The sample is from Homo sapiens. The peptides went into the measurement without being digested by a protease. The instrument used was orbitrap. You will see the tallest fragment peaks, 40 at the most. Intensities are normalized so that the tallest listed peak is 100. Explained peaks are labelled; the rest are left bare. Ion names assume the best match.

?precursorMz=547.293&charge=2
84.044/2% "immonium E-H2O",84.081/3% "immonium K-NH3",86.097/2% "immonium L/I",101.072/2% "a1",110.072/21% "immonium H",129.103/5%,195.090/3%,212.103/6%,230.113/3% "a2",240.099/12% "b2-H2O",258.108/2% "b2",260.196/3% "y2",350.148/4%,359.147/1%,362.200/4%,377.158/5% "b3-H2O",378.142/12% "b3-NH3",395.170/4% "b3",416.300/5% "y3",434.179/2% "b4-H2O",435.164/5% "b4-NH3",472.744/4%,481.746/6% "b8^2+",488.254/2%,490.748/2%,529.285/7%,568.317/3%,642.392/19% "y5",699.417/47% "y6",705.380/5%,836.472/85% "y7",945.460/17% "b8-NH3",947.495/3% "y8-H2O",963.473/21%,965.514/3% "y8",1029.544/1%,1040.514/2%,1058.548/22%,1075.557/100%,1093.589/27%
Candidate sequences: {"QEHGPERKI": "99%"}
PTMs: none; Elemental formula: C46H76N16O15; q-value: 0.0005; Protein: Anoctamin-4 (ANO4, Q32M45); Location: 682-690; Species: Homo sapiens; Precursor neutral mass: 1092.571 Da; Order not shown by the fragments: P5-E6